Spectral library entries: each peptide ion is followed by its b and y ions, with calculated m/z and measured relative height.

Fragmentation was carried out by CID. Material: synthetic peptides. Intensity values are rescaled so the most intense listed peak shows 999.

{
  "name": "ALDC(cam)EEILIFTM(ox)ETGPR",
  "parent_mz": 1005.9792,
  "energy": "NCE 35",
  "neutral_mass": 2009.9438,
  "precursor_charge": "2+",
  "mz": [300.155, 329.193, 430.241, 460.186, 534.263, 559.283, 589.229, 647.347, 706.319, 718.271, 776.390, 807.367, 831.355, 856.405, 944.439, 954.435, 970.461, 1057.523, 1067.519, 1180.603, 1204.592, 1293.687, 1305.640, 1422.730, 1452.675, 1551.772, 1581.718, 1682.765, 1739.787, 1836.839],
  "RelativeIntensity": [11, 82, 47, 32, 11, 77, 29, 40, 169, 106, 15, 314, 229, 76, 440, 999, 63, 464, 435, 320, 234, 70, 85, 64, 57, 44, 47, 131, 74, 6],
  "label": ["b3", "y3", "y4", "b4", "y9²⁺", "y5", "b5", "y11²⁺", "y6", "b6", "y13²⁺", "y7", "b7", "y14²⁺", "b8", "y8", "y16²⁺", "b9", "y9", "y10", "b10", "y11", "b11", "y12", "b12", "y13", "b13", "b14", "b15", "b16"]
}

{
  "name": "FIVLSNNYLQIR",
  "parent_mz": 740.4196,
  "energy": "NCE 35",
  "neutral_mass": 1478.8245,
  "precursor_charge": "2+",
  "mz": [261.160, 288.203, 360.228, 403.730, 416.262, 460.751, 473.312, 504.267, 529.346, 560.344, 560.809, 610.343, 666.885, 674.387, 692.409, 788.430, 806.452, 920.495, 951.493, 1007.527, 1064.578, 1120.611, 1192.636, 1219.679, 1305.720, 1332.763],
  "RelativeIntensity": [249, 182, 310, 1, 357, 3, 131, 27, 349, 133, 133, 512, 38, 54, 203, 52, 181, 385, 104, 999, 128, 515, 140, 215, 163, 6],
  "label": ["b2", "y2", "b3", "y6²⁺", "y3", "y7²⁺", "b4", "y8²⁺", "y4", "b5", "y9²⁺", "y10²⁺", "y11²⁺", "b6", "y5", "b7", "y6", "y7", "b8", "y8", "b9", "y9", "b10", "y10", "b11", "y11"]
}

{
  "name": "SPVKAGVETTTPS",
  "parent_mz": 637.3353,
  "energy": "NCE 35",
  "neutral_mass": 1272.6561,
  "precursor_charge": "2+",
  "mz": [185.092, 203.103, 284.160, 304.150, 320.195, 384.716, 405.198, 412.255, 435.240, 483.293, 485.764, 495.759, 506.246, 536.288, 540.314, 545.293, 584.814, 593.819, 639.382, 734.357, 768.425, 791.378, 862.415, 869.473, 970.520, 990.510, 1071.568, 1089.579, 1186.631],
  "RelativeIntensity": [6, 293, 33, 58, 1, 4, 10, 44, 10, 29, 14, 5, 40, 94, 27, 24, 20, 20, 2, 11, 100, 13, 52, 70, 109, 47, 999, 9, 1],
  "label": ["b2", "y2", "b3", "y3", "b7²⁺", "b8²⁺", "y4", "b4", "b9²⁺", "b5", "b10²⁺", "y10²⁺", "y5", "b11²⁺", "b6", "y11²⁺", "b12²⁺", "y12²⁺", "b7", "y7", "b8", "y8", "y9", "b9", "b10", "y10", "b11", "y11", "y12"]
}

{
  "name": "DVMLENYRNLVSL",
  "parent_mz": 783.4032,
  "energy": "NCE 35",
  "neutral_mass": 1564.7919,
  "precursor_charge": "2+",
  "mz": [215.103, 219.134, 318.202, 346.143, 351.219, 431.286, 459.227, 489.772, 511.242, 545.329, 554.293, 568.264, 588.270, 610.835, 624.806, 674.340, 676.356, 701.430, 702.313, 717.856, 864.494, 865.376, 978.537, 1021.477, 1107.579, 1135.520, 1220.663, 1248.604, 1347.673, 1351.704, 1434.705],
  "RelativeIntensity": [1, 1, 23, 17, 2, 4, 13, 1, 3, 10, 6, 83, 28, 203, 867, 999, 47, 47, 25, 364, 14, 28, 35, 42, 24, 46, 14, 149, 183, 3, 2],
  "label": ["b2", "y2", "y3", "b3", "y6²⁺", "y4", "b4", "y8²⁺", "b8²⁺", "y5", "y9²⁺", "b9²⁺", "b5", "y10²⁺", "b10²⁺", "b11²⁺", "y11²⁺", "y6", "b6", "b12²⁺", "y7", "b7", "y8", "b8", "y9", "b9", "y10", "b10", "b11", "y11", "b12"]
}

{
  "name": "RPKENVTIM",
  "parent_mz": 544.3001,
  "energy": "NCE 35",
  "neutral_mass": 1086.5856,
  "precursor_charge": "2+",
  "mz": [254.161, 256.153, 263.142, 313.174, 362.709, 364.190, 382.256, 413.233, 463.258, 466.250, 469.775, 511.299, 577.301, 625.342, 706.344, 724.410, 825.458, 834.439, 931.492, 938.542],
  "RelativeIntensity": [197, 2, 137, 29, 80, 42, 75, 152, 23, 21, 999, 162, 8, 67, 14, 298, 220, 76, 14, 64],
  "label": ["b2", "b4²⁺", "y2", "b5²⁺", "b6²⁺", "y3", "b3", "b7²⁺", "y4", "y8²⁺", "b8²⁺", "b4", "y5", "b5", "y6", "b6", "b7", "y7", "y8", "b8"]
}

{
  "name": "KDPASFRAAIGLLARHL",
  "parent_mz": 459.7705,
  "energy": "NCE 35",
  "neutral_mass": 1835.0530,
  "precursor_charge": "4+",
  "mz": [132.102, 135.084, 142.425, 166.105, 171.095, 206.613, 213.135, 241.494, 244.129, 248.653, 250.129, 260.501, 268.145, 269.161, 298.196, 305.195, 315.503, 321.875, 323.663, 341.182, 345.554, 353.198, 361.737, 372.205, 390.248, 397.588, 401.714, 409.900, 412.219, 425.262, 437.233, 446.610, 446.790, 447.594, 471.273, 472.751, 475.621, 482.309, 496.299, 499.300, 517.827, 523.307, 529.293, 531.651, 557.804, 568.993, 569.993, 595.878, 609.383, 614.346, 646.320, 669.412, 670.888, 706.406, 712.928, 722.467, 748.446, 779.489, 784.457, 796.973, 802.421, 854.486, 873.458, 892.573, 944.495, 963.610, 1034.647, 1057.579, 1114.600, 1227.684, 1411.806],
  "RelativeIntensity": [13, 1, 1, 2, 6, 1, 28, 2, 89, 78, 2, 8, 6, 33, 5, 285, 10, 4, 5, 24, 36, 10, 57, 12, 77, 14, 18, 17, 17, 138, 35, 19, 72, 21, 10, 29, 28, 18, 815, 48, 38, 80, 58, 50, 419, 541, 877, 20, 445, 999, 10, 38, 114, 10, 212, 41, 137, 82, 25, 4, 3, 1, 8, 9, 2, 1, 1, 1, 3, 1, 1],
  "label": ["y1", "y2²⁺", "y3³⁺", "y4³⁺", "b3²⁺", "b4²⁺", "y3²⁺", "y6³⁺", "b2", "y4²⁺", "b5²⁺", "y7³⁺", "b7³⁺", "y2", "y8³⁺", "y5²⁺", "b9³⁺", "y9³⁺", "b6²⁺", "b3", "y10³⁺", "b10³⁺", "y6²⁺", "b11³⁺", "y7²⁺", "y11³⁺", "b7²⁺", "b12³⁺", "b4", "y3", "b8²⁺", "y12³⁺", "y8²⁺", "b13³⁺", "b14³⁺", "b9²⁺", "y13³⁺", "y9²⁺", "y4", "y14³⁺", "y10²⁺", "b15³⁺", "b10²⁺", "y15³⁺", "b11²⁺", "b16³⁺", "y16³⁺", "y11²⁺", "y5", "b12²⁺", "b6", "y12²⁺", "b13²⁺", "b14²⁺", "y13²⁺", "y6", "y14²⁺", "y7", "b15²⁺", "y15²⁺", "b7", "y16²⁺", "b8", "y8", "b9", "y9", "y10", "b10", "b11", "b12", "b14"]
}

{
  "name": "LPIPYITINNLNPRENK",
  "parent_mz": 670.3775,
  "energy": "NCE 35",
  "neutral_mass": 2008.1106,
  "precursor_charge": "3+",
  "mz": [195.603, 211.144, 261.156, 322.180, 324.228, 379.201, 390.198, 421.281, 435.743, 492.765, 546.299, 549.786, 584.344, 606.328, 643.352, 656.852, 697.428, 713.394, 757.395, 794.926, 798.476, 843.452, 870.479, 874.988, 899.994, 911.560, 932.010, 948.521, 984.522, 1025.603, 1098.565, 1139.646, 1211.649, 1252.730, 1312.697, 1366.773, 1425.781],
  "RelativeIntensity": [1, 31, 13, 2, 46, 3, 2, 2, 1, 3, 2, 6, 3, 6, 24, 15, 4, 13, 18, 32, 6, 999, 4, 37, 141, 3, 11, 56, 4, 3, 5, 7, 1, 1, 1, 1, 3],
  "label": ["y3²⁺", "b2", "y2", "y5²⁺", "b3", "y6²⁺", "y3", "b4", "y7²⁺", "y8²⁺", "y4", "y9²⁺", "b5", "y10²⁺", "y5", "y11²⁺", "b6", "y12²⁺", "y6", "y13²⁺", "b7", "y14²⁺", "y7", "b15²⁺", "y15²⁺", "b8", "b16²⁺", "y16²⁺", "y8", "b9", "y9", "b10", "y10", "b11", "y11", "b12", "y12"]
}

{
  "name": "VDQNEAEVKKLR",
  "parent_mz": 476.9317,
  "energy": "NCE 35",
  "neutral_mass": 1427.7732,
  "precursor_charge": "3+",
  "mz": [175.119, 208.653, 215.103, 272.700, 288.203, 322.234, 343.161, 386.756, 416.298, 422.274, 457.204, 486.795, 543.817, 544.393, 571.296, 586.247, 607.846, 627.838, 643.461, 657.284, 665.360, 772.504, 786.326, 843.541, 885.395, 972.584, 1013.490, 1086.627],
  "RelativeIntensity": [7, 4, 183, 9, 14, 122, 45, 33, 42, 175, 17, 100, 364, 274, 4, 19, 966, 4, 14, 84, 999, 4, 16, 8, 3, 2, 1, 1],
  "label": ["y1", "y3²⁺", "b2", "y4²⁺", "y2", "y5²⁺", "b3", "y6²⁺", "y3", "y7²⁺", "b4", "y8²⁺", "y9²⁺", "y4", "b10²⁺", "b5", "y10²⁺", "b11²⁺", "y5", "b6", "y11²⁺", "y6", "b7", "y7", "b8", "y8", "b9", "y9"]
}

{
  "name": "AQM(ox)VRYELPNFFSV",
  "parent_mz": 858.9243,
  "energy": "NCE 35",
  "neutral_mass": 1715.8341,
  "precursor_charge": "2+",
  "mz": [347.138, 352.187, 446.207, 499.255, 552.779, 602.308, 609.800, 613.298, 636.325, 683.335, 710.351, 756.869, 759.376, 765.371, 800.385, 823.406, 823.435, 894.414, 952.477, 1007.498, 1104.551, 1115.541, 1218.594, 1271.642, 1365.662, 1370.710, 1512.730, 1517.746],
  "RelativeIntensity": [3, 19, 4, 11, 1, 24, 12, 6, 7, 212, 732, 509, 8, 28, 265, 117, 117, 139, 14, 999, 14, 19, 37, 14, 86, 6, 6, 4],
  "label": ["b3", "y3", "b4", "y4", "b9²⁺", "b5", "b10²⁺", "y5", "y10²⁺", "b11²⁺", "y6", "b12²⁺", "y12²⁺", "b6", "b13²⁺", "y13²⁺", "y7", "b7", "y8", "b8", "b9", "y9", "b10", "y10", "b11", "y11", "b12", "y12"]
}

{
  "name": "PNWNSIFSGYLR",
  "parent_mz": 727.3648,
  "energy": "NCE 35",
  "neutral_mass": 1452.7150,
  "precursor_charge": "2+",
  "mz": [212.103, 288.203, 398.182, 428.240, 451.266, 508.288, 512.225, 595.320, 599.257, 621.817, 712.341, 742.388, 855.472, 859.410, 942.504, 946.442, 1003.463, 1056.547, 1166.526, 1242.627, 1279.611, 1356.670],
  "RelativeIntensity": [68, 43, 131, 7, 49, 241, 140, 406, 46, 97, 101, 999, 476, 44, 614, 28, 18, 643, 28, 703, 44, 126],
  "label": ["b2", "y2", "b3", "y7²⁺", "y3", "y4", "b4", "y5", "b5", "y10²⁺", "b6", "y6", "y7", "b7", "y8", "b8", "b9", "y9", "b10", "y10", "b11", "y11"]
}

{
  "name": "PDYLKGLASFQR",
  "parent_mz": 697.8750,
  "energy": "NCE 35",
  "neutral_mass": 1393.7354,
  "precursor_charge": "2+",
  "mz": [213.087, 303.178, 376.150, 394.221, 450.246, 453.761, 473.256, 489.234, 510.303, 537.278, 591.835, 608.315, 617.329, 649.349, 674.351, 721.399, 778.421, 787.435, 858.472, 906.516, 945.504, 1019.600, 1092.572, 1182.663, 1220.631, 1297.690],
  "RelativeIntensity": [52, 11, 322, 1, 34, 71, 2, 187, 18, 139, 485, 215, 126, 93, 41, 106, 999, 109, 87, 384, 21, 94, 13, 24, 25, 4],
  "label": ["b2", "y2", "b3", "b7²⁺", "y3", "y8²⁺", "b9²⁺", "b4", "y9²⁺", "y4", "y10²⁺", "y5", "b5", "y11²⁺", "b6", "y6", "y7", "b7", "b8", "y8", "b9", "y9", "b10", "y10", "b11", "y11"]
}

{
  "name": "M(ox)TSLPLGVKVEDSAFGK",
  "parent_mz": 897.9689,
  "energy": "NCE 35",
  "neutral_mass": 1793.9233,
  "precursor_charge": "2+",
  "mz": [336.122, 351.203, 422.240, 449.206, 472.268, 509.272, 540.290, 546.259, 586.323, 624.299, 625.343, 659.343, 673.869, 687.353, 716.365, 722.871, 730.411, 753.341, 773.927, 796.405, 815.433, 824.451, 824.916, 852.410, 943.528, 980.505, 1042.597, 1079.573, 1136.595, 1171.639, 1249.679, 1286.666, 1346.731, 1373.698, 1444.735, 1459.816, 1546.848, 1591.804, 1647.895, 1648.825],
  "RelativeIntensity": [21, 44, 19, 21, 23, 256, 24, 17, 40, 63, 20, 39, 447, 19, 5, 72, 100, 98, 134, 66, 96, 96, 96, 362, 33, 265, 42, 111, 250, 55, 63, 337, 999, 14, 48, 57, 48, 54, 20, 42],
  "label": ["b3", "y3", "y4", "b4", "b9²⁺", "y5", "y10²⁺", "b5", "b11²⁺", "y6", "y12²⁺", "b6", "y13²⁺", "b13²⁺", "b7", "b14²⁺", "y14²⁺", "y7", "y15²⁺", "b15²⁺", "b8", "y16²⁺", "b16²⁺", "y8", "b9", "y9", "b10", "y10", "y11", "b11", "y12", "b12", "y13", "b13", "b14", "y14", "y15", "b15", "y16", "b16"]
}

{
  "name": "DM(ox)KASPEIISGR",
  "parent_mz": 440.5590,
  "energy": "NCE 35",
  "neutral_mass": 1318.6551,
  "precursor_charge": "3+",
  "mz": [160.090, 175.119, 196.086, 216.632, 231.604, 232.140, 263.070, 273.174, 275.121, 319.172, 323.647, 337.695, 386.222, 388.168, 391.165, 429.738, 432.257, 444.710, 462.202, 465.256, 501.252, 529.304, 544.768, 545.341, 549.234, 573.279, 602.821, 646.286, 674.383, 771.436, 775.329, 858.468, 888.413, 929.505],
  "RelativeIntensity": [2, 21, 1, 111, 2, 125, 27, 193, 5, 753, 28, 8, 183, 371, 27, 38, 999, 70, 16, 6, 209, 124, 95, 404, 145, 6, 13, 11, 19, 2, 330, 1, 188, 1],
  "label": ["y3²⁺", "y1", "b3²⁺", "y4²⁺", "b4²⁺", "y2", "b2", "y5²⁺", "b5²⁺", "y3", "b6²⁺", "y6²⁺", "y7²⁺", "b7²⁺", "b3", "y8²⁺", "y4", "b8²⁺", "b4", "y9²⁺", "b9²⁺", "y10²⁺", "b10²⁺", "y5", "b5", "b11²⁺", "y11²⁺", "b6", "y6", "y7", "b7", "y8", "b8", "y9"]
}